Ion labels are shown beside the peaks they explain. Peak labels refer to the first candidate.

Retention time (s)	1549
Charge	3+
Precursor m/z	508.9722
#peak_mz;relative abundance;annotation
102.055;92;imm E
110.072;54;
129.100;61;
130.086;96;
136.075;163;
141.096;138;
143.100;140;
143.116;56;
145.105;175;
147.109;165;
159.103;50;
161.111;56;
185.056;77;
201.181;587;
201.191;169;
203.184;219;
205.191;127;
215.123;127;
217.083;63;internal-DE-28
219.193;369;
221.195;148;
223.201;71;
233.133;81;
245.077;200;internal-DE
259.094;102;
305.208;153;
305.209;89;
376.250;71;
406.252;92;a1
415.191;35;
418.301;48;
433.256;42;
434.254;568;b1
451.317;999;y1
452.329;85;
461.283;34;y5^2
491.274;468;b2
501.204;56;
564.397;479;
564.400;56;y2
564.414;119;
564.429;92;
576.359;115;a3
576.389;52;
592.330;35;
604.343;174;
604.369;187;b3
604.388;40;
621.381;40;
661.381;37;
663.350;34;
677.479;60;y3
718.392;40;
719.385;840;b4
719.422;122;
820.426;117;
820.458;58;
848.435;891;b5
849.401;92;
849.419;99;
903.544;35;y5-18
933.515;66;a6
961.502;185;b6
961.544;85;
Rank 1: (itraq8)-EGLDELLK(itraq8)
Probability correct: 99%
Theoretical neutral mass: 1523.9020 Da
Precursor mass error: -4.8 ppm
Intensity explained: 47%
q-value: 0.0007
Measured neutral mass: 1523.895 Da
Residues whose order the peaks leave open: none

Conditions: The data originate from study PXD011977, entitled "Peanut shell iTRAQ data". Derived from Arachis hypogaea. Sample conditions: run type: fraction series; material: shell; extract: high-pH reversed-phase peptide fraction; itraq channels: mixed treatment conditions. Enzyme used for proteolysis: trypsin. Spectra from TripleTOF 5600.